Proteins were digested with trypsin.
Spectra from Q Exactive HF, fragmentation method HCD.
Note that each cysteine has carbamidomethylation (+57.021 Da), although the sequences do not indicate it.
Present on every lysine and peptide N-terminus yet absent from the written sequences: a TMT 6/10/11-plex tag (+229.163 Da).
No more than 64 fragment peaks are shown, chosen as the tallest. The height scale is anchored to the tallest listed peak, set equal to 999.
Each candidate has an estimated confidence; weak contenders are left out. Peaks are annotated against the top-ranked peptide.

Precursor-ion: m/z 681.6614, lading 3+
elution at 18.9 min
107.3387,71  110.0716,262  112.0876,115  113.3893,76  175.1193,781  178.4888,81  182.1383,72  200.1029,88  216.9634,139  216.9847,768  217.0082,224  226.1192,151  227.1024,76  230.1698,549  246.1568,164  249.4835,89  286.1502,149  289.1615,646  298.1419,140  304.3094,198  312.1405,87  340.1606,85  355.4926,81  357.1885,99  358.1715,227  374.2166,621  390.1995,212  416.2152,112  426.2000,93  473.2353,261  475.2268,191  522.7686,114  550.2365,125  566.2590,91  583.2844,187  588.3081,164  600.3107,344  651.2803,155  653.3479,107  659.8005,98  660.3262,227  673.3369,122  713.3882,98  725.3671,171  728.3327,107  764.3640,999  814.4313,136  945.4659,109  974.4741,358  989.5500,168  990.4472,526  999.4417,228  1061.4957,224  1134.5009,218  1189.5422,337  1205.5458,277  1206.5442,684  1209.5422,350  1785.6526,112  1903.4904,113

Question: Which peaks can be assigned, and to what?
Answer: {"175.1193": "y1+ +R", "289.1615": "y2+ +N", "475.2268": "y4+ +AD", "588.3081": "y5+ +L", "725.3671": "y6+ +H", "999.4417": "y8+ +NC", "416.2152": "b5++", "945.4659": "b6+ +N", "473.2353": "b6++", "522.7686": "b7++ +V", "659.8005": "b9++ +NC", "728.3327": "b10++ +H", "286.1502": "y5-NH3++", "110.0716": "imm(H)", "112.0876": "imm(R-NH3)", "230.1698": "intact tag"}

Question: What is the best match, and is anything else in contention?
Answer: THSFENVNCHLADNR
Certainty: 99%
Lower-ranked matches: -
Likely also present: CCTLPEAQR/2 at m/z 682.34, with y3+ 374.2166, y5+ 600.3107, b3+ 651.2803, y6+ 713.3882, b4+ 764.3640, y8+ 974.4741, b7+ 1061.4957